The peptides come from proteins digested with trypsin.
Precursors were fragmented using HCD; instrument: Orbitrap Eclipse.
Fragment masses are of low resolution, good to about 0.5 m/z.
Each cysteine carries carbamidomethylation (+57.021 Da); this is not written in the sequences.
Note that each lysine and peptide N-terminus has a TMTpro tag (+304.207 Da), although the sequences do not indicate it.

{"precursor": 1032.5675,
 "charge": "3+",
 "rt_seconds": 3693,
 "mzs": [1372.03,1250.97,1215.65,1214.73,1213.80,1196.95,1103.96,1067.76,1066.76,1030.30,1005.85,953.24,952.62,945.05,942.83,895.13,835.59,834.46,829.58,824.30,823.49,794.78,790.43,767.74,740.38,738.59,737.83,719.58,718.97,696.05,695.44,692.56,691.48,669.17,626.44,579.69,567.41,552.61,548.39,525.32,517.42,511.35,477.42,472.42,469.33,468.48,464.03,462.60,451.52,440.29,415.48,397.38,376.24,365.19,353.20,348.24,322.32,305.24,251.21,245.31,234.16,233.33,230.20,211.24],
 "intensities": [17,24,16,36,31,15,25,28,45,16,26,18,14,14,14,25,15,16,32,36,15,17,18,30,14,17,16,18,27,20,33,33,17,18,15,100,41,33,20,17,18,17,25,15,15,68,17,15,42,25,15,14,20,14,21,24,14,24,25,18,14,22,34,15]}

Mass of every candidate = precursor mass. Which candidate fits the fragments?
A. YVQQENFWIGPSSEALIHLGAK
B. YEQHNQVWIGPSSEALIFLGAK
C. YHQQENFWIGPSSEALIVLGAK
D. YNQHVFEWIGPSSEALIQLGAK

Option A, YVQQENFWIGPSSEALIHLGAK. Totals of matched b and y ions: 13 for A, 7 for B, 9 for C and 4 for D.

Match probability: 0.99
Peak assignments: 415.48 y5^2, 451.52 y1, 468.48 b1, 469.33 b1 M+1, 567.41 b2, 579.69 y3, 692.56 y4, 695.44 b3, 823.49 b4, 829.58 y5, 942.83 y6, 952.62 b5, 1066.76 b6, 1067.76 b6 M+1, 1213.80 b7